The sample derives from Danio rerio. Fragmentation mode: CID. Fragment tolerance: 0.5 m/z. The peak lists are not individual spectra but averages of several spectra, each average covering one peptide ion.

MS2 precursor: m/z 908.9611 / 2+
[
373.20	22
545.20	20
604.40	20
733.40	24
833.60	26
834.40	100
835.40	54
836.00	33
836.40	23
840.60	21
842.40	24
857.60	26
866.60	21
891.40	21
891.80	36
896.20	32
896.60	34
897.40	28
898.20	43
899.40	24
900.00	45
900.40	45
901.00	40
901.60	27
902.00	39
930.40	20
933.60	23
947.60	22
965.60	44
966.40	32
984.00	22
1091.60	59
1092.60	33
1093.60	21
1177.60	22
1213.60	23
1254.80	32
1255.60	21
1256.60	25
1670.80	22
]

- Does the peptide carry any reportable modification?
  Affirmative: carbamidomethylation on C12.

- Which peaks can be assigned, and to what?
  y3 +IIK: 373.20
y5 +C(cam)A: 604.40
y6 +E: 733.40
y7 +T: 834.40
y8 +V: 933.60
y10 +GT: 1091.60
y11 +Y: 1254.80
b11: 1213.60
b15: 1670.80
b5-H2O: 545.20
b8-H2O: 866.60
b9-H2O: 965.60
precursor-H2O++: 900.40
y7 13C: 835.40
b9-H2O 13C: 966.40
y10 13C: 1092.60

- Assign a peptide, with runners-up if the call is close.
  SLFSQYGTVTEC(cam)AIIK
How sure: 99%

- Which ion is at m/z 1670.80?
  Identity of m/z 1670.80: b15 - the first 15 residues (SLFSQYGTVTECAII), charge 1+.

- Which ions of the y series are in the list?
  y3, y5, y6, y7, y8, y10 and y11.

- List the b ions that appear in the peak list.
  b11 and b15.

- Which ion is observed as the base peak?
  m/z 834.40 is identified as y7, representing the last 7 residues (TECAIIK), charge 1+.